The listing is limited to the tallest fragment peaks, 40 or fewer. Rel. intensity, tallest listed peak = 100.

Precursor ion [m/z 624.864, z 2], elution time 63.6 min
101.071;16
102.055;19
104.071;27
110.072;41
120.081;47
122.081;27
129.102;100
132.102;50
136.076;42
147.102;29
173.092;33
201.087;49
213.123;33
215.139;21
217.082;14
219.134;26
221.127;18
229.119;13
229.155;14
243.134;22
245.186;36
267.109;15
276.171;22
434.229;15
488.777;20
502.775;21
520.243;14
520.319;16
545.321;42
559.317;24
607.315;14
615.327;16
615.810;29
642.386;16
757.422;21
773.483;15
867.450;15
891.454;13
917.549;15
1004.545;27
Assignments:
- y1, 132.10
- y2, 245.19
- y7, 773.48
- b2, 201.09
- b8, 891.45
- b9, 1004.55
- b9++, 502.78
- b10++, 559.32
- a2, 173.09
- Imm-E, 102.06
- Imm-F, 120.08
Candidate peptides: {"AEFKASKEILL": "90%", "KFSLGQTELIL": "5%"}
More than one peptide fits the precursor and some of the fragments.
Modifications: none | Elemental formula: C58H97N13O17 | Explained intensity: 32% | Protein's organism: Homo sapiens | Residues the ladder does not order: A1-E2, F3-K4, A5-E8

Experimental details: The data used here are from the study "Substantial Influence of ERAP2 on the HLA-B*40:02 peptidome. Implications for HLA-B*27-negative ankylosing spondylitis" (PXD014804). The sample is from Homo sapiens. Sample details: strain: HMy2.C1R transfected with HLA-B*40:02; material: B lymphoblastoid cells; extract: HLA class I-bound peptides (W6/32 immunoaffinity, acid elution). The spectra come from peptides that were not subjected to protease digestion. Fragmentation by HCD; spectra measured on Q Exactive.